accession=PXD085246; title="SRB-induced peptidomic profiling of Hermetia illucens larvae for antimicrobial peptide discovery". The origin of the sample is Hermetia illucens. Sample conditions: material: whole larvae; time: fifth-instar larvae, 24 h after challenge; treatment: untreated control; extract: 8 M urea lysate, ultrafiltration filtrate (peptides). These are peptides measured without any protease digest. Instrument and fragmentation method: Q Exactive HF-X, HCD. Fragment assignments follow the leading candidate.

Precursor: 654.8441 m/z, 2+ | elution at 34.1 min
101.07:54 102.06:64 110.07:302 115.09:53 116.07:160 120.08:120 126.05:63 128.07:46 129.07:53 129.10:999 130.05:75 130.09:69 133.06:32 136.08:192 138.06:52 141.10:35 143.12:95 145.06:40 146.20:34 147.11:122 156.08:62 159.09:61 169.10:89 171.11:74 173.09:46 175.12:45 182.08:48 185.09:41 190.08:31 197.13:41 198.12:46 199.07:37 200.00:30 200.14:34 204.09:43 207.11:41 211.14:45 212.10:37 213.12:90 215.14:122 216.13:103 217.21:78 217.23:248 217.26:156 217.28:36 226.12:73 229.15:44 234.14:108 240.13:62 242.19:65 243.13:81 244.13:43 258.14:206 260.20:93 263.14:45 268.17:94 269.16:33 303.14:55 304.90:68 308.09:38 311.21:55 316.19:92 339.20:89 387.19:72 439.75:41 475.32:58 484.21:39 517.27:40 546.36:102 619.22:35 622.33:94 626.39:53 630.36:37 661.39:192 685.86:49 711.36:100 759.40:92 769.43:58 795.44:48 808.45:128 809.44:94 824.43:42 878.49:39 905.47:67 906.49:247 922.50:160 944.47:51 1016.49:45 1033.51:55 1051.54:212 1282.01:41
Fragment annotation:
147.11: y1
260.20: y2
475.32: y4
546.36: y5
661.39: y6
808.45: y7
922.50: y8
1051.54: y9
145.06: b2
258.14: b3
387.19: b4
129.10: y1-H2O
130.09: y1-NH3
242.19: y2-H2O
905.47: y8-NH3
1033.51: y9-H2O
517.27: y9-H2O²⁺
240.13: b3-H2O
484.21: b5-NH3
102.06: imm. E
120.08: imm. F
Interpretation: SGIENFDASKLK
ID confidence: 99%
Modifications: none; Chemical formula: C57H93N15O20; Theoretical neutral mass: 1307.6721 Da; Intensity explained: 37%; Backbone bonds with an ion: 9 of 11; Organism: Hermetia illucens; Order not shown by the fragments: S1-G2, S9-K10